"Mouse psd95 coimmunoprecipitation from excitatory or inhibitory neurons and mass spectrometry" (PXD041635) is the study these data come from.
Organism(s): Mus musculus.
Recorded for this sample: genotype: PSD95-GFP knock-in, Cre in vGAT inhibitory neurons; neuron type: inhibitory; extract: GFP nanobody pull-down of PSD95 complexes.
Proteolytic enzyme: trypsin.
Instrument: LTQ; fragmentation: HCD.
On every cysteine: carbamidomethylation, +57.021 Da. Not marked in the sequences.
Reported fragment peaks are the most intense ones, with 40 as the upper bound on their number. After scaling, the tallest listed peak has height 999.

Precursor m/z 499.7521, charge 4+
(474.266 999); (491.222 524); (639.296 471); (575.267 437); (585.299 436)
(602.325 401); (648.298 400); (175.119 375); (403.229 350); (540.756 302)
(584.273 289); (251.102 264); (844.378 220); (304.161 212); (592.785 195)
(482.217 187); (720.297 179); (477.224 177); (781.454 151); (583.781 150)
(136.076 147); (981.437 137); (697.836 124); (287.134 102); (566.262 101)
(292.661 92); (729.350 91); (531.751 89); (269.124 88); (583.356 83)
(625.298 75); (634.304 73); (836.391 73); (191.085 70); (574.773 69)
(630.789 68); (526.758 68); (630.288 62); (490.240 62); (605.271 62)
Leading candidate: ELRTNDDHVSQVQAVER
Est. probability: 99%
Modified residues: none
Formula: C81H134N28O31
Calculated monoisotopic mass: 1994.9770 Da
Matched intensity: 69%
Backbone bonds with an ion: 11 of 16
Protein: IQ motif and SEC7 domain-containing protein 2 (Iqsec2, Q5DU25)
Position in protein: 930-946
Species: Mus musculus
Measured neutral mass: 1994.979 Da
Annotated peaks:
175.119 y1
287.134 y2-NH3
292.661 y5-H2O(2+)
304.161 y2
403.229 y3
474.266 y4
482.217 b8-H2O(2+)
491.222 b8(2+)
531.751 b9-H2O(2+)
540.756 b9(2+)
575.267 b10-H2O(2+)
584.273 b10(2+)
602.325 y5
639.296 b11-H2O(2+)
648.298 b11(2+)
697.836 b12(2+)
729.350 b6
844.378 b7
981.437 b8